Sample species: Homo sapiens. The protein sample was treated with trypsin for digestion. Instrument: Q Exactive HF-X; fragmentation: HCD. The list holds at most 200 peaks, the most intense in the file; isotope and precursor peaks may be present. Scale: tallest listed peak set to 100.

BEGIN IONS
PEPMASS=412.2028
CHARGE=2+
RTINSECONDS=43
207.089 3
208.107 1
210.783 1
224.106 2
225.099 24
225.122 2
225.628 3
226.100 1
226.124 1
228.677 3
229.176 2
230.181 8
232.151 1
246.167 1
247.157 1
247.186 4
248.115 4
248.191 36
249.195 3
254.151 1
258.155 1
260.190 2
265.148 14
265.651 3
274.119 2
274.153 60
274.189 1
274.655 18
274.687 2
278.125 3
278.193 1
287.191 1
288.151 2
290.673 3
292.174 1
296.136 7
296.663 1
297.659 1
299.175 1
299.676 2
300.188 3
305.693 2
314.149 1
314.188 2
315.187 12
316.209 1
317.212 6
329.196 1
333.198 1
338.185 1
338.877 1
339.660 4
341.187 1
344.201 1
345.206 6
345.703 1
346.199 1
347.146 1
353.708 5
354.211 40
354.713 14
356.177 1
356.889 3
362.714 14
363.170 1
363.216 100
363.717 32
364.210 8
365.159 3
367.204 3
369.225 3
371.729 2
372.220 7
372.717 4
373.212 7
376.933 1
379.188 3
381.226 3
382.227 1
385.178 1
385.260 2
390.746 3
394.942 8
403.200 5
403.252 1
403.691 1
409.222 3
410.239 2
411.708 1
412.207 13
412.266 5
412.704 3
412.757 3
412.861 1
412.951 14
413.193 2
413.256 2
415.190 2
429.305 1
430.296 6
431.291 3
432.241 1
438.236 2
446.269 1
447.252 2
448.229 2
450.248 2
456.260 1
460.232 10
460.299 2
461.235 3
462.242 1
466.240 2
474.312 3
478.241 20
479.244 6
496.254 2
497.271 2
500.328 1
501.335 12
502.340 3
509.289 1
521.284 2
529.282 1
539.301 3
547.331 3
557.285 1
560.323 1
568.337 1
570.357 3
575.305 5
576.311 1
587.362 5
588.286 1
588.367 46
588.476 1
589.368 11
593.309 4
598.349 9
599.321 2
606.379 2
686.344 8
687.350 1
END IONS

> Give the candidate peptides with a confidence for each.
HSAIS[+79.9663]PK[+4.0251] - 0.90

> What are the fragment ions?
207.089 [b2-H2O], 225.099 [b2], 226.100 [b2 isotope], 230.181 [y2-H2O], 248.191 [y2], 249.195 [y2 isotope], 278.125 [b3-H2O], 288.151 [b6-H3PO4++], 296.136 [b3], 317.212 [y3-H3PO4], 363.216 [parent-H3PO4++], 363.717 [parent-H3PO4++ isotope], 381.226 [a4], 382.227 [a4 isotope], 403.200 [parent-H2O++], 403.691 [parent-NH3++], 409.222 [b4], 412.207 [parent++], 415.190 [y3], 430.296 [y4-H3PO4], 478.241 [b5-H3PO4], 479.244 [b5-H3PO4 isotope], 501.335 [y5-H3PO4], 502.340 [y5-H3PO4 isotope], 588.367 [y6-H3PO4], 589.368 [y6-H3PO4 isotope], 686.344 [y6], 687.350 [y6 isotope]

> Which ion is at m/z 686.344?
Identity of m/z 686.344: y6 - the last 6 residues (SAISPK), charge 1+.